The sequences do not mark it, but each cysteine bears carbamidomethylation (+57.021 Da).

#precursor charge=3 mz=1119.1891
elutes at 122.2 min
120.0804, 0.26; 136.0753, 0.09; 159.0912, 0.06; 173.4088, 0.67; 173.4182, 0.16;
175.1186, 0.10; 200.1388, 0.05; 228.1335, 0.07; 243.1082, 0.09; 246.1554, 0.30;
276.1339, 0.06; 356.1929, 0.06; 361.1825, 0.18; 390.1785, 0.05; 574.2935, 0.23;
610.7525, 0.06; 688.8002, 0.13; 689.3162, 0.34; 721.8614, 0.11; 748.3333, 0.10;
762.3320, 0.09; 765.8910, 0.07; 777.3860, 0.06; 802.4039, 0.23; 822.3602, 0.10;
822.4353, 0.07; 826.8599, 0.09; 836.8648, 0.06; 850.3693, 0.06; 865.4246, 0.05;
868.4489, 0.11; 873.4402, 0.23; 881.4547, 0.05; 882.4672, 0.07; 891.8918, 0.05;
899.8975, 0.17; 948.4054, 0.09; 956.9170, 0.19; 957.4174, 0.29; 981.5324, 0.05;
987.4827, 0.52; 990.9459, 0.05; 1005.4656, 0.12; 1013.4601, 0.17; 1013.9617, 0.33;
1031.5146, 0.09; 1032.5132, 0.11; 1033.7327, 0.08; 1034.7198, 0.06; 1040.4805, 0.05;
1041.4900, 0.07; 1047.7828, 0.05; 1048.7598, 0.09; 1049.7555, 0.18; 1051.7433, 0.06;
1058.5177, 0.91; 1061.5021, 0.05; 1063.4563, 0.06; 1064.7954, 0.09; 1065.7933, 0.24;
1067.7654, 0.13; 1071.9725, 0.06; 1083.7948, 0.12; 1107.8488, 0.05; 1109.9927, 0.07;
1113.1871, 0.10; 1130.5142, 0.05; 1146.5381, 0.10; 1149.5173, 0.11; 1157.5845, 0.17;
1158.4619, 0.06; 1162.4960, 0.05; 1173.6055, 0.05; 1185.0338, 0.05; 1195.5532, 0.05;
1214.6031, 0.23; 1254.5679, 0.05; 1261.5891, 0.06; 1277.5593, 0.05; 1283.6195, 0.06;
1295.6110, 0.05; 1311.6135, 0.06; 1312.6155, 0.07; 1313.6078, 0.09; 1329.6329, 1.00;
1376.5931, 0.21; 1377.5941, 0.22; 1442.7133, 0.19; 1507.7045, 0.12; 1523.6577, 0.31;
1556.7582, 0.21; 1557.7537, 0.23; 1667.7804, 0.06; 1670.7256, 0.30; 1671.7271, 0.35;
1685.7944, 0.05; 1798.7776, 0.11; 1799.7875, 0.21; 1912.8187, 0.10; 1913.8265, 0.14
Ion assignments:
mz,ion
175.1186,y1
246.1554,y2
361.1825,y3
574.2935,y5
689.3162,y6
802.4039,y7
873.4402,y8
987.4827,y9
1058.5177,y10
1157.5845,y11
1214.6031,y12
1329.6329,y13
1442.7133,y14
721.8614,y14²⁺
1556.7582,y15
868.4489,b8
1031.5146,b9
1146.5381,b10
1376.5931,b12
688.8002,b12²⁺
1523.6577,b13
762.3320,b13²⁺
1670.7256,b14
1798.7776,b15
899.8975,b15²⁺
1912.8187,b16
956.9170,b16²⁺
1013.4601,b17²⁺
1041.4900,y10-NH3
1311.6135,y13-H2O
1312.6155,y13-NH3
1667.7804,y16-NH3
826.8599,b14-H2O²⁺
948.4054,b16-NH3²⁺
1113.1871,precursor-NH3³⁺
200.1388,internal NL-CO
228.1335,internal NL
243.1082,internal QN
276.1339,internal FQ
356.1929,internal QNL
390.1785,internal FQN
120.0804,immonium F
136.0753,immonium Y
957.4174,b16²⁺+i
1013.9617,b17²⁺+i
1032.5132,b9+i
1313.6078,y13-NH3+i
1377.5941,b12+i
1557.7537,y15+i
1671.7271,b14+i
1799.7875,b15+i
1913.8265,b16+i
Candidates, best first:
#1 VGPDTERIYDDDFFQNLDGVANALDNVDAR at M+1 (confidence 0.50)
#2 VGPDTERIYDDDFFQN[Deamidated]LDGVANALDNVDAR (confidence 0.40)
#3 none of these (confidence 0.10)
A deamidated peptide is hard to tell from a heavier isotope of the unmodified one.
Protein match: Ubiquitin-like modifier-activating enzyme 1 (UBA1, P22314)
Location: 552-581
Taxon: Homo sapiens
Neutral mass: 3354.545 Da (M+1 peak)

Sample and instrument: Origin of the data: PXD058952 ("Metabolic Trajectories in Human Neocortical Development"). The analysed material came from Homo sapiens. Digestion enzyme: trypsin. MS/MS on Orbitrap Fusion, fragmentation by HCD.